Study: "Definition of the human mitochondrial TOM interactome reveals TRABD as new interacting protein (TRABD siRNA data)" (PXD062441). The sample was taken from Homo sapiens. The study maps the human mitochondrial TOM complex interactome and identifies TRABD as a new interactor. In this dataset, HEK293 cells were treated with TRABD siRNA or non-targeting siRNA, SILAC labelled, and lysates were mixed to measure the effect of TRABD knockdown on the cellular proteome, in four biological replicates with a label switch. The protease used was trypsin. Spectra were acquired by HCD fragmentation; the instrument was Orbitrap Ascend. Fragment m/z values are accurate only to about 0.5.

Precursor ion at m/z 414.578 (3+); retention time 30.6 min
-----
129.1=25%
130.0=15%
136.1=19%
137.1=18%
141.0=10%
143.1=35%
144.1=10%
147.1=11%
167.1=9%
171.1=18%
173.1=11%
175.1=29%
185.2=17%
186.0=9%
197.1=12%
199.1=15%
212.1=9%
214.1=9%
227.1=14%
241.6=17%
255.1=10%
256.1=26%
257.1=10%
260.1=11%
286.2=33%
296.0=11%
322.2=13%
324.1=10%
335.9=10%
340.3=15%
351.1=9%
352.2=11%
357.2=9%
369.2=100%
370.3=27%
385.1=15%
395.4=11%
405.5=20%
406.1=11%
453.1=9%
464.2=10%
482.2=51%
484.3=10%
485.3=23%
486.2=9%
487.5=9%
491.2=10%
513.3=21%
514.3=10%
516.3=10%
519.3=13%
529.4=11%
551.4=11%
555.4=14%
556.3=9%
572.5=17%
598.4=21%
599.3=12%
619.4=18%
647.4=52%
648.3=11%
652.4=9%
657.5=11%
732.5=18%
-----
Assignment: LR(+10)PAAAGLPEAR(+10) (prob. 99%)
Modifications: a heavy SILAC label on R2 and a heavy SILAC label on R12; Chemical formula: C41[13C]12H92N10[15N]8O15; Calculated mass: 1240.7155 Da; Share of listed intensity explained: 23%; Backbone bonds with an ion: 7 of 11; Source protein: ATP-binding cassette sub-family B member 10, mitochondrial (ABCB10, Q9NRK6); Position in protein: 147-158; Species: Homo sapiens; Measured neutral mass: 1240.712 Da; Order taken from the database: L1-A5
Interpreted peaks:
ion	m/z
y1-H2O	167.1
y1	185.2
y2	256.1
b5^2+	260.1
b7^2+	324.1
y3	385.1
y4-H2O	464.2
y4	482.2
b5	519.3
b11^2+	529.4
b7	647.4
b7 M+1	648.3
y6	652.4